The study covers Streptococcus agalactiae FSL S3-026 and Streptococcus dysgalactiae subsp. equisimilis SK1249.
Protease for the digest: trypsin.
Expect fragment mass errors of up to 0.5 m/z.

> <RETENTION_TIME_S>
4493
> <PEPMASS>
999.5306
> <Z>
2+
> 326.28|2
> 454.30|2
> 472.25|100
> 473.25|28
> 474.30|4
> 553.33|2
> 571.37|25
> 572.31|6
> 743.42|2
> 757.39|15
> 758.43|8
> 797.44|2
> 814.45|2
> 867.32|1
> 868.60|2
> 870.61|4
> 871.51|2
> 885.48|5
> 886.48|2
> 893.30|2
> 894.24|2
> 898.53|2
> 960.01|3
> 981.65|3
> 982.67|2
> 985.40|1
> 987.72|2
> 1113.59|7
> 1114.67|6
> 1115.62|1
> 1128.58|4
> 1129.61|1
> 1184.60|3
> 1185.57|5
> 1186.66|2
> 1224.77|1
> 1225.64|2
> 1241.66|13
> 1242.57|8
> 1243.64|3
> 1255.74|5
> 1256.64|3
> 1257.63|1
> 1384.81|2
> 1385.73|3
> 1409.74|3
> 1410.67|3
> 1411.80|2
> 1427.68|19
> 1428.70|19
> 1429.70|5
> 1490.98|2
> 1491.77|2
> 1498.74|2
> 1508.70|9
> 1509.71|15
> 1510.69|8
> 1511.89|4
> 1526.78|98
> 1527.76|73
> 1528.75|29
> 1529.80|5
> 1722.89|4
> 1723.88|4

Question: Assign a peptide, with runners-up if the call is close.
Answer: TTNLALEAADQLWVPVEK (prob. 99%)

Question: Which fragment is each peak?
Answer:
y4: 472.25
y5: 571.37
y6: 757.39
y7: 870.61
y9: 1113.59
y10: 1184.60
y11: 1255.74
y12: 1384.81
b7: 743.42
b8: 814.45
b9: 885.48
b11: 1128.58
b12: 1241.66
b13: 1427.68
b14: 1526.78
b16: 1722.89
y4-H2O: 454.30
y8-NH3: 981.65
b8-NH3: 797.44
b13-H2O: 1409.74
b13-NH3: 1410.67
b14-H2O: 1508.70
b14-NH3: 1509.71
y5 isotope: 572.31
y6 isotope: 758.43
y7 isotope: 871.51
b9 isotope: 886.48
y8-NH3 isotope: 982.67
b11 isotope: 1129.61
b12 isotope: 1242.57
y11 isotope: 1256.64
b13-NH3 isotope: 1411.80
b13 isotope: 1428.70
b14-NH3 isotope: 1510.69
b14 isotope: 1527.76
b16 isotope: 1723.88

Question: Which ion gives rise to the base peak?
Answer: Ion y4 is the peak at m/z 472.25: the last 4 residues (PVEK), charge 1+.

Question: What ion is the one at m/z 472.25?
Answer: m/z 472.25: y4, the last 4 residues (PVEK), charge 1+.

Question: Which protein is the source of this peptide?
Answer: 2,3-bisphosphoglycerate-dependent phosphoglycerate mutase (gpmA, Q8E643, Streptococcus agalactiae), residues 64 to 81.

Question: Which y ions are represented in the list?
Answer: y4, y5, y6, y7, y9, y10, y11 and y12.